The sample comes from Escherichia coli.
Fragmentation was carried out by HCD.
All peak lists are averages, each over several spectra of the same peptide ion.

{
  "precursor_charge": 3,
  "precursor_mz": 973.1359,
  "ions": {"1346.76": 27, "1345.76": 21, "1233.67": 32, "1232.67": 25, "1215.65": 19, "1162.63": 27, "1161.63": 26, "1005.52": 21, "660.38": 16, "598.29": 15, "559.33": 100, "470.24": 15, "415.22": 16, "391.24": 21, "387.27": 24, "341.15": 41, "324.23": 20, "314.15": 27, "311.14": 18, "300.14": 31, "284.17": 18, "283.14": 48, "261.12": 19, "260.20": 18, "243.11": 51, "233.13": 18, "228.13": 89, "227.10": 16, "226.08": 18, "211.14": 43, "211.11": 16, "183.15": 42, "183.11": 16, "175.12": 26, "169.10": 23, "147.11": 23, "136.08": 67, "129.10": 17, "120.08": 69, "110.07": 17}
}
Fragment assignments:
147.11,y1
284.17,y2
470.24,y4
598.29,y5
1005.52,y8
1215.65,y10
311.14,b2
129.10,y1-H2O
283.14,a2
110.07,imm H
120.08,imm F
136.08,imm Y
Best hit: FYTEEGIFDLVGN(+0.98)N(+0.98)TPIFFIQDAHK (prob. 0.90)
Modified residues: deamidation on N13 and deamidation on N14; Monoisotopic mass: 2916.3858 Da; Intensity explained: 29%